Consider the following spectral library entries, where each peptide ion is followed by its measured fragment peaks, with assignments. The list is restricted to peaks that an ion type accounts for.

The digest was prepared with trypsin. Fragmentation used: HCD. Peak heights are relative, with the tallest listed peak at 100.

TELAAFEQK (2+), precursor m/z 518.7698
120.081 9 immonium F
129.102 13 y1-H2O
147.113 14 y1
185.128 9 int(LA)
203.102 82 a2
215.139 12 int(EL-CO)
231.097 100 b2
243.134 12 int(EL)
257.160 8 y2-H2O
258.144 25 y2-NH3
275.171 15 y2
344.181 16 b3
386.203 12 y3-H2O
387.187 10 y3-NH3
404.214 10 y3
551.281 23 y4
622.318 48 y5
693.355 74 y6
806.438 95 y7
Estimated confidence: confident

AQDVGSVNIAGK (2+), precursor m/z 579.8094
129.102 13 y1-H2O
147.113 6 y1
183.076 34 b2-NH3
187.107 5 y2-NH3
200.103 61 b2
204.134 11 y2
228.134 5 int(NI)
244.093 7 int(QD)
275.171 18 y3
298.103 13 b3-NH3
315.130 62 b3
388.255 8 y4
502.298 18 y5
535.285 10 y11-H2O++
601.366 8 y6
688.398 13 y7
745.419 99 y8
844.488 32 y9
942.492 6 y10-NH3
959.514 100 y10
1070.547 10 y11-NH3
Estimated confidence: confident